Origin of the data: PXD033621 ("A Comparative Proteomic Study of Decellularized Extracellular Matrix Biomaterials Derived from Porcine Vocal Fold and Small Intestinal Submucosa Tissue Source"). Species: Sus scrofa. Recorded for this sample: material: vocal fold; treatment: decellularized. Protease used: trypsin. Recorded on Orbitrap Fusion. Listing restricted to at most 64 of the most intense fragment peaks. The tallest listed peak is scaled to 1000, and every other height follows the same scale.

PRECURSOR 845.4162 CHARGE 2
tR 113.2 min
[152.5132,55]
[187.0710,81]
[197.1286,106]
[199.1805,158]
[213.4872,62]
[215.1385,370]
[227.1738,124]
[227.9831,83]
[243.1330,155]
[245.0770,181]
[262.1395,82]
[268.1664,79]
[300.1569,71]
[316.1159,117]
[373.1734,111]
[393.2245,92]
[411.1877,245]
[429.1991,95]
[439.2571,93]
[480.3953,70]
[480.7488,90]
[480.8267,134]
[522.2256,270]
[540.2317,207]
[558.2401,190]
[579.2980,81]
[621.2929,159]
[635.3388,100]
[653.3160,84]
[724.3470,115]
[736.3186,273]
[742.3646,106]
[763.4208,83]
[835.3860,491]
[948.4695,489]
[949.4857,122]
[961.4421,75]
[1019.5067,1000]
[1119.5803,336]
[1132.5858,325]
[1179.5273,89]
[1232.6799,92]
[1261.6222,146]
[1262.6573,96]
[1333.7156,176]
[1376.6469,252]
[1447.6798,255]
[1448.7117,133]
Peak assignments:
* 262.1395 = y2
* 522.2256 = y4
* 621.2929 = y5
* 736.3186 = y6
* 835.3860 = y7
* 948.4695 = y8
* 1019.5067 = y9
* 1132.5858 = y10
* 1261.6222 = y11
* 1376.6469 = y12
* 1447.6798 = y13
* 724.3470 = y13++
* 243.1330 = b2
* 429.1991 = b4
* 558.2401 = b5
* 742.3646 = b7
* 373.1734 = y3-H2O
* 411.1877 = b4-H2O
* 540.2317 = b5-H2O
* 653.3160 = b6-H2O
* 215.1385 = a2
* 187.0710 = internal AD
* 245.0770 = internal DE
* 300.1569 = internal LAD
* 316.1159 = internal ADE
Sequences that fit: {"ELADEIALVDVMEDK": "near certain, 99%"}
Modified residues: none
Formula: C72H120N16O28S
Theoretical neutral mass: 1688.8179 Da
Error: -0.0 ppm
Bonds covered: 11 of 14
Order taken from the database: E1-L2, M12-E13, D14-K15